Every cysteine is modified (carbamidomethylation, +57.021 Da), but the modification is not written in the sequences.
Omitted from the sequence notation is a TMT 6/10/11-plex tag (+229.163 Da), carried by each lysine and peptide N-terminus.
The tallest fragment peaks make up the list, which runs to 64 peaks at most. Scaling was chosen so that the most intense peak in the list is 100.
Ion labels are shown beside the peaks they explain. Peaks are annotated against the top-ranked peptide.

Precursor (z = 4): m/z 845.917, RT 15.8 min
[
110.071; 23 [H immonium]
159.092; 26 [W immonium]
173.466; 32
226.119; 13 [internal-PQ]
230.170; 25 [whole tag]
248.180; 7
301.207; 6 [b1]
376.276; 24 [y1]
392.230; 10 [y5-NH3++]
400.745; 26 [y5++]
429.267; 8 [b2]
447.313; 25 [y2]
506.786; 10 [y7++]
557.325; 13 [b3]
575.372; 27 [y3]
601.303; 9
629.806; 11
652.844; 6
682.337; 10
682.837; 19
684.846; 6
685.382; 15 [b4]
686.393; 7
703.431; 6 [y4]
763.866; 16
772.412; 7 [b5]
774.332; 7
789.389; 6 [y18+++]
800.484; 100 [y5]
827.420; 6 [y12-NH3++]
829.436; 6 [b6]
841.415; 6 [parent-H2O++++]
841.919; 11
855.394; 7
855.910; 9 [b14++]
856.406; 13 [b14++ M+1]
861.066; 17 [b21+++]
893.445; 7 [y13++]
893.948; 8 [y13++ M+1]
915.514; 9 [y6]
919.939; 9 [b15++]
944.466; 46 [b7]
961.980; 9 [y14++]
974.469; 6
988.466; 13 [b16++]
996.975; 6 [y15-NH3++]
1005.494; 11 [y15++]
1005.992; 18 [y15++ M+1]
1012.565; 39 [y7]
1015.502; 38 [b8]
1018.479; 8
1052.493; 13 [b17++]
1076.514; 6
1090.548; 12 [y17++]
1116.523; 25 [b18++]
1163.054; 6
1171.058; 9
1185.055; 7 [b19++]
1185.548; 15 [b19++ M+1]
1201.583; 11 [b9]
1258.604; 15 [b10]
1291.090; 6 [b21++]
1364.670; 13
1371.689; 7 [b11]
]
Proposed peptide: AQQQSGDAWGISHDQHQQHPDPQQAK
Conf.: 0.99
Molecular formula: C138[13C]8H220N44[15N]2O47
Calculated mass: 3379.6448 Da
Matched intensity: 79%
Bond coverage: 25 of 25
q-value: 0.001
Protein match: Uncharacterized protein (CTHT_0040850, G0SA34)
Position in protein: 350-375
Order not shown by the fragments: none

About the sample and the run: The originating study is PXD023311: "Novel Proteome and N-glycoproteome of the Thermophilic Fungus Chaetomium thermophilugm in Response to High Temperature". Sample organism: Thermochaetoides thermophila. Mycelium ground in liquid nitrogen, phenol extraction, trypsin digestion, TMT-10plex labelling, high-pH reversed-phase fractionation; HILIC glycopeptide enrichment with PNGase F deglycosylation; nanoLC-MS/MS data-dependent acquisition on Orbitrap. Sample conditions: strain: CGMCC 3.17990; material: mycelium; medium: CCM medium; time: 3 days growth; temperature: 30, 50 and 55 °C mixed in one TMT set; fraction: 1. Protein cleavage by trypsin. The measurements used Q Exactive Plus as the mass spectrometer and HCD for fragmentation.